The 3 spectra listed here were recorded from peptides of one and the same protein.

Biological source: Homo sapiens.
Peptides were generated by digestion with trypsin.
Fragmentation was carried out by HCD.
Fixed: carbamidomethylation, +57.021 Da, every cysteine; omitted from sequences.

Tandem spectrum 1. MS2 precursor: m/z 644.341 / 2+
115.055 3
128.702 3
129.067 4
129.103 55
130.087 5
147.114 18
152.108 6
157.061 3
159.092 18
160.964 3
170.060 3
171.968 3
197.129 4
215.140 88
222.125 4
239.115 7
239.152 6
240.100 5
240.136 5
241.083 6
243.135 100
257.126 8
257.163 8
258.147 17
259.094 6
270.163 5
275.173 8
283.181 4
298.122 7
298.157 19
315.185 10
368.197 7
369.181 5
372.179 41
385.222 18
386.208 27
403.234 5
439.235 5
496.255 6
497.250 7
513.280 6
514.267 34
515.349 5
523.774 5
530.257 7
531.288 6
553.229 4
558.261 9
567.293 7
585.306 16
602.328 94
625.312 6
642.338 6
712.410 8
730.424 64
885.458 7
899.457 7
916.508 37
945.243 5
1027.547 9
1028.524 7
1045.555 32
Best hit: LEEWKAQQQK
Est. probability: 99%
Explained peaks:
y1-H2O	129.103
y1-NH3	130.087
y1	147.114
imm W	159.092
a2	215.140
int. EE-H2O	241.083
b2	243.135
int. QQ	257.126
y2-H2O	257.163
y2-NH3	258.147
int. EE	259.094
y2	275.173
int. WK	315.185
b3	372.179
y3-H2O	385.222
y3-NH3	386.208
y3	403.234
y4-H2O	513.280
y4-NH3	514.267
y4	531.288
b4	558.261
y5-NH3	585.306
y5	602.328
y6	730.424
b7	885.458
y7	916.508
y8-H2O	1027.547
y8-NH3	1028.524
y8	1045.555

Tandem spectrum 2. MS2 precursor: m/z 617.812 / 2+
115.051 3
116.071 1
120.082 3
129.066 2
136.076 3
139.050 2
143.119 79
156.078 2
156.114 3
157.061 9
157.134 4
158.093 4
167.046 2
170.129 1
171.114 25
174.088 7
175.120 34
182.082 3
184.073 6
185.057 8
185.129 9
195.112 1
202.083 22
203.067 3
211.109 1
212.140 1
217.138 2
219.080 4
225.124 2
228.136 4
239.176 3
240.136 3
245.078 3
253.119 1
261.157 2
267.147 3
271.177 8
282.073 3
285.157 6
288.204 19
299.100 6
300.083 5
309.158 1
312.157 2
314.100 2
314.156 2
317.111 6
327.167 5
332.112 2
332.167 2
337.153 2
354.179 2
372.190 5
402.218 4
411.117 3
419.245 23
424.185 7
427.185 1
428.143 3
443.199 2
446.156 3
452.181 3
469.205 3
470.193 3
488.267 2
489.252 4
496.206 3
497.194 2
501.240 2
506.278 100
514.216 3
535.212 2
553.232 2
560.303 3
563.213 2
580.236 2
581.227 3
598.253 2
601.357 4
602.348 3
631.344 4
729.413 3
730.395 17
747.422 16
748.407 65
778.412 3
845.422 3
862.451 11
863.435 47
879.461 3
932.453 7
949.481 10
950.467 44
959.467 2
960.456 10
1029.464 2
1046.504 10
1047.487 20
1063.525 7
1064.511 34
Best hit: GLNSDQ(deam)LSMLR
Est. probability: 99%
Explained peaks:
a2	143.119
y1-NH3	158.093
b2	171.114
int. NS-CO	174.088
y1	175.120
int. NS-H2O	184.073
int. SD-H2O	185.057
int. NS	202.083
int. SD	203.067
int. SM	219.080
int. LN	228.136
int. DQ(deam)	245.078
b3-H2O	267.147
y2-NH3	271.177
b3	285.157
y2	288.204
int. NSD-H2O	299.100
int. SDQ(deam)-H2O	314.100
int. LSM-H2O	314.156
int. NSD	317.111
int. SDQ(deam)	332.112
int. LSM	332.167
b4-H2O	354.179
b4	372.190
y3-NH3	402.218
y3	419.245
int. NSDQ(deam)	446.156
b5-H2O	469.205
b5-NH3	470.193
y4-H2O	488.267
y4-NH3	489.252
y4	506.278
b6-H2O	598.253
y5-H2O	601.357
y6-H2O	730.395
y6	748.407
y7-H2O	845.422
y7	863.435
y8-H2O	932.453
y8	950.467
y9-H2O	1046.504
y9-NH3	1047.487
y9	1064.511

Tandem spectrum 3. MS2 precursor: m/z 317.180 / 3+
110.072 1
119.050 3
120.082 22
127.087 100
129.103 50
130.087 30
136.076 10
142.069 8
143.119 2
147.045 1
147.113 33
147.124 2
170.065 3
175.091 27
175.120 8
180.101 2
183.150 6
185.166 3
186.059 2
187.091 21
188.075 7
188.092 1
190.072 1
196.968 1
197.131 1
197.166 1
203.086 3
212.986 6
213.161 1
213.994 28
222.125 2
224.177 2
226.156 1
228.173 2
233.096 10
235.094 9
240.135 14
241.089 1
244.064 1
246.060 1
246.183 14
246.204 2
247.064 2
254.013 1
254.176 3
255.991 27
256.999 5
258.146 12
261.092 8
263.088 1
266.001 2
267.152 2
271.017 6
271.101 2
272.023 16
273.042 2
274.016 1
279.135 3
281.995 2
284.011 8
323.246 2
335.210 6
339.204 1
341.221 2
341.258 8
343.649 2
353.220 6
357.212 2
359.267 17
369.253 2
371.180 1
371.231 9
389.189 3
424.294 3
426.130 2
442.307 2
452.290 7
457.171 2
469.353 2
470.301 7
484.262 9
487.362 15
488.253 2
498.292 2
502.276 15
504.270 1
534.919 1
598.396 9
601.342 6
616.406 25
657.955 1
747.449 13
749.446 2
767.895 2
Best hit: AMMEKLVK
Est. probability: 99%
Explained peaks:
y1-H2O	129.103
y1-NH3	130.087
y1	147.113
a2	175.091
b2	203.086
y2-H2O	228.173
y2	246.183
y3-H2O	341.258
int. EKL-H2O	353.220
y3	359.267
int. EKL	371.231
int. MEK	389.189
y4-H2O	469.353
int. EKLV	470.301
y4	487.362
int. MEKL	502.276
y5-H2O	598.396
y5	616.406
y6	747.449

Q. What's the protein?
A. Signal transducer and activator of transcription 2 (STAT2, P52630).

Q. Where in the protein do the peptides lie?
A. AMMEKLVK (154-161), LEEWKAQQQK (235-244), GLNSDQLSMLR (511-521).

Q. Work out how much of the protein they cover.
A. The peptides cover 29 of the 851 residues, i.e. 3%.